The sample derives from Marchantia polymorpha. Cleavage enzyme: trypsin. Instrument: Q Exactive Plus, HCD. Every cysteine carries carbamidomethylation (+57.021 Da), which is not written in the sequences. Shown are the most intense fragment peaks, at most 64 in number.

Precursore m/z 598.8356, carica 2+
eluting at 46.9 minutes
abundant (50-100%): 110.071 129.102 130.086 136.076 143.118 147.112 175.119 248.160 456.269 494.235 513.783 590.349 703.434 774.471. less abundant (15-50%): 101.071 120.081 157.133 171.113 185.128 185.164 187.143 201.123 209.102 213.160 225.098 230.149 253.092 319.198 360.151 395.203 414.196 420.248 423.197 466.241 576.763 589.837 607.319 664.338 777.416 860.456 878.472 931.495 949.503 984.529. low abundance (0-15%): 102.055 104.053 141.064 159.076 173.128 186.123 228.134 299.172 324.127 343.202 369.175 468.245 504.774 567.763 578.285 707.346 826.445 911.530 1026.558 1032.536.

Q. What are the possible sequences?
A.
1. GLDHAIGLTATK | very strong

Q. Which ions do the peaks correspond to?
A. [(110.071, "immonium H"), (129.102, "y1-H2O"), (130.086, "y1-NH3"), (143.118, "a2"), (147.112, "y1"), (157.133, "internal AI-CO"), (171.113, "b2"), (185.128, "internal AI"), (209.102, "internal HA"), (225.098, "internal DH-CO"), (230.149, "y2-H2O"), (248.160, "y2"), (253.092, "internal DH"), (319.198, "y3"), (324.127, "internal DHA"), (395.203, "a4"), (420.248, "y4"), (423.197, "b4"), (456.269, "y9^2+"), (466.241, "a5"), (494.235, "b5"), (504.774, "y10-H2O^2+"), (513.783, "y10^2+"), (590.349, "y6"), (607.319, "b6"), (664.338, "b7"), (703.434, "y7"), (774.471, "y8"), (777.416, "b8"), (860.456, "b9-H2O"), (878.472, "b9"), (911.530, "y9"), (931.495, "b10-H2O"), (949.503, "b10"), (1026.558, "y10"), (1032.536, "b11-H2O")]

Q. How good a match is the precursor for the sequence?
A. The theoretical m/z is 598.8353, which gives an error of +0.5 ppm.

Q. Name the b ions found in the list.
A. b2, b4, b5, b6, b7, b8, b9 and b10.